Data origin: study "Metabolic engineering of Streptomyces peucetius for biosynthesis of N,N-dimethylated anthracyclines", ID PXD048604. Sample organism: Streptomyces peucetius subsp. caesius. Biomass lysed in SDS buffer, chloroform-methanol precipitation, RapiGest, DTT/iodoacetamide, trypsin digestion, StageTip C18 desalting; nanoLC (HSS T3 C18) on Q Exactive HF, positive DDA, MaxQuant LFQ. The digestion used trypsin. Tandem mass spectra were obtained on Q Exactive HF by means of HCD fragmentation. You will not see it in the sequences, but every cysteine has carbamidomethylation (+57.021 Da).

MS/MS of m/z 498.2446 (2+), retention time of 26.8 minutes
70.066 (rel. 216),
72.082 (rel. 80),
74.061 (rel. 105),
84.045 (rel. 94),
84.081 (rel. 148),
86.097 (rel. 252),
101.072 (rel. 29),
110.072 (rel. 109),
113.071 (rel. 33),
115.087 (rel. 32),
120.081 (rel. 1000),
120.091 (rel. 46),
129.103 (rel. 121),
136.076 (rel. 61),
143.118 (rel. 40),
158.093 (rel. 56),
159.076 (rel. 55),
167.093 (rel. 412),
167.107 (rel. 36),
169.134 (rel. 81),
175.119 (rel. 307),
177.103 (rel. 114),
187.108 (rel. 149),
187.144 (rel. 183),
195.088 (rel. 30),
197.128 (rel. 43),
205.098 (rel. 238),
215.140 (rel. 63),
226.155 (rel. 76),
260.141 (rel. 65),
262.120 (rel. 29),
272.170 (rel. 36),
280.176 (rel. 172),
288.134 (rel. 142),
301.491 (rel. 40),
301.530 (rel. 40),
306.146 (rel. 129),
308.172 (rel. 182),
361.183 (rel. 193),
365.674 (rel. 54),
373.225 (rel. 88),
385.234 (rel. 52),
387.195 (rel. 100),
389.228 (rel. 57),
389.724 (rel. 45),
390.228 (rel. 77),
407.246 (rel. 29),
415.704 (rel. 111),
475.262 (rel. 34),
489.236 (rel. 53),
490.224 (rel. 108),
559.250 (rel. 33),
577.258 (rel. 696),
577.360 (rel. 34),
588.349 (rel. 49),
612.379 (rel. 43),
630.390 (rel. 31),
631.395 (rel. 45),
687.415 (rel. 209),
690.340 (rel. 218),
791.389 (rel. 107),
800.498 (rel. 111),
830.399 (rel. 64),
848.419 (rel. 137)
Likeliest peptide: FGTLSEGER (prob. 0.99)
Elemental formula: C42H66N12O16
Precursor mass error: +2.7 ppm
Matched intensity: 59%
Cleavages seen: 7 of 8
Fragment ions: {"175.119": "y1", "361.183": "y3", "490.224": "y4", "577.258": "y5", "690.340": "y6", "791.389": "y7", "848.419": "y8", "205.098": "b2", "306.146": "b3", "158.093": "y1-NH3", "559.250": "y5-H2O", "387.195": "y7-H2O²⁺", "830.399": "y8-H2O", "415.704": "y8-H2O²⁺", "288.134": "b3-H2O", "177.103": "a2", "489.236": "prec-H2O²⁺", "159.076": "internal-GT", "187.144": "internal-TL-CO", "197.128": "internal-TL-H2O", "215.140": "internal-TL", "74.061": "imm(T)", "84.045": "imm(E-H2O)", "86.097": "imm(L/I)", "120.081": "imm(F)"}